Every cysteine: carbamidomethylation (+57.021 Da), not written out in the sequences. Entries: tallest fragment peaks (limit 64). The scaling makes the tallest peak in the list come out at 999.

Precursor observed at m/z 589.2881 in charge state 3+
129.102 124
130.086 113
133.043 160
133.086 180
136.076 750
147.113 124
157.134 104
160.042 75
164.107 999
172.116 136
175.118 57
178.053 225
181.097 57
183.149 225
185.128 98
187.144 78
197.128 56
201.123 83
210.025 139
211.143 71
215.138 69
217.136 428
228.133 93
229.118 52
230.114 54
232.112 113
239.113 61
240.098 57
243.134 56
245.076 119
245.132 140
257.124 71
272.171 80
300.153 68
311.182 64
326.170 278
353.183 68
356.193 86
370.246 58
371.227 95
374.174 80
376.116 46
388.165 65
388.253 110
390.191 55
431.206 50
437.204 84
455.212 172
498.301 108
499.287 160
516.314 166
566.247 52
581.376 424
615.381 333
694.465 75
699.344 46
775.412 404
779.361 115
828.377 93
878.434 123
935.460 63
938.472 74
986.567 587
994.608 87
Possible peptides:
  MIEPIDEYCVQQLK, secure, 99%
Formula: C77H124N18O25S2
Share of listed intensity explained: 44%
Bonds covered: 9 of 13
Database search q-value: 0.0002
Protein match: Heat shock protein HSP 90-alpha (Hsp90aa1, P07901)
Precursor neutral mass: 1764.842 Da
Peptide ends: one end was not made by the enzyme
Residues the ladder does not order: M1-I2, P4-D6, Q12-L13
Labelled peaks:
immonium Y 136.076
a2 217.136
y6 775.412
y5 615.381
int PID 326.170
int EPID 455.212
y4 516.314
y4-NH3 499.287
immonium C(cam) 133.043
b2 245.132
y1 147.113
y1-H2O 129.102
y1-NH3 130.086
y3 388.253
y4-H2O 498.301
y3-NH3 371.227
b7 828.377
int VQQ 356.193
b3 374.174
y7 938.472
int CVQ 388.165
y3-H2O 370.246
b6 699.344

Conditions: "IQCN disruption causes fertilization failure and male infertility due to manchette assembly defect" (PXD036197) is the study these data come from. In terms of species, the sample is from Mus musculus. Sample conditions: strain: C57BL/6J; material: testis; time: 8 weeks of age; extract: calmodulin immunoprecipitation eluate. The peptides result from digestion with trypsin. MS used: Q Exactive HF. The peak lists were processed by MaxQuant, which moves fragments of known charge to their 1+ m/z.